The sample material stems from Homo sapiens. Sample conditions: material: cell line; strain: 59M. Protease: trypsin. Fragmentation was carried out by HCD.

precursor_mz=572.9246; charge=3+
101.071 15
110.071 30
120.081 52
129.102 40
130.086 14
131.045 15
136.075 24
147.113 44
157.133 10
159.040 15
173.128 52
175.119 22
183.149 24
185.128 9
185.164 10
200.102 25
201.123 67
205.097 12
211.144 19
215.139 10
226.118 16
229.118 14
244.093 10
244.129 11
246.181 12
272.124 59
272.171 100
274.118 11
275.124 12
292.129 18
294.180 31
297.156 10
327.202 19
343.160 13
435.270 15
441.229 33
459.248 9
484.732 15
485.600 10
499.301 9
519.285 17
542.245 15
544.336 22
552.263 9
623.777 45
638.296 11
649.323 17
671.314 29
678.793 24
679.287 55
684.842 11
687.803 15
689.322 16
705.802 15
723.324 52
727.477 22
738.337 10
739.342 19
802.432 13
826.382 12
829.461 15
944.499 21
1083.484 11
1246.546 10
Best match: [Carbamyl]-DLAQYDAAHHEEFK
Assignment confidence: 0.99
Formula: C75H105N21O26; Theoretical neutral mass: 1715.7540 Da; Protein's organism: Homo sapiens; Precursor neutral mass: 1715.752 Da
Interpreted peaks: 101.071 [immonium Q] | 110.071 [immonium H] | 120.081 [immonium F] | 129.102 [y(1)-H2O] | 130.086 [y(1)-NH3] | 131.045 [a(1)] | 136.075 [immonium Y] | 147.113 [y(1)] | 157.133 [internal LA-CO] | 159.040 [b(1)] | 185.128 [internal LA] | 200.102 [internal AQ] | 244.129 [a(2)] | 272.124 [b(2)] | 275.124 [internal HH] | 292.129 [internal QY] | 294.180 [y(2)] | 343.160 [b(3)] | 484.732 [y(8)(2+)] | 542.245 [y(9)(2+)] | 552.263 [y(4)] | 623.777 [y(10)(2+)] | 671.314 [y(5)-H2O] | 679.287 [y(11)-NH3(2+)] | 687.803 [y(11)(2+)] | 689.322 [y(5)] | 723.324 [y(12)(2+)] | 826.382 [y(6)] | 1083.484 [y(9)] | 1246.546 [y(10)]